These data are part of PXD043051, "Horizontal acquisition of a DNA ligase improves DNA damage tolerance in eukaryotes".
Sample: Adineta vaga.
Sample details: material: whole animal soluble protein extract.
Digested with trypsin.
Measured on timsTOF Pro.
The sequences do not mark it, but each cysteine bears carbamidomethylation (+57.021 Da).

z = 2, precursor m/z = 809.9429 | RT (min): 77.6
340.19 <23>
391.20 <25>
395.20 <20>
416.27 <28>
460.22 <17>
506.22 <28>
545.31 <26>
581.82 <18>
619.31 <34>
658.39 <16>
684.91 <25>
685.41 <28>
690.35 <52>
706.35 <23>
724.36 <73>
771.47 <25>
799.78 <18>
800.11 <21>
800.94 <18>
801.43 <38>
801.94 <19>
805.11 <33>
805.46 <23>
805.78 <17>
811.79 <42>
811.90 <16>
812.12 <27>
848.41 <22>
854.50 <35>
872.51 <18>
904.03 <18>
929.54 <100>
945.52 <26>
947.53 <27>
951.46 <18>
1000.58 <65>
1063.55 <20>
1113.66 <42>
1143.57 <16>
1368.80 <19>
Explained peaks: 416.27 [y3] | 545.31 [y4] | 658.39 [y5] | 771.47 [y6] | 872.51 [y7] | 929.54 [y8] | 1000.58 [y9] | 1113.66 [y10] | 391.20 [b3] | 506.22 [b4] | 619.31 [b5] | 690.35 [b6] | 848.41 [b8] | 854.50 [y7-H2O] | 800.94 [precursor-H2O++] | 801.43 [precursor-NH3++]
What it could be: {"KFDDLAGTLIEQLR": "99%"}
Modified residues: none
Formula: C72H119N19O23
Matched intensity: 49%
Bond coverage: 9 of 13
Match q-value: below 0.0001
Residues the ladder does not order: K1-D3, Q12-R14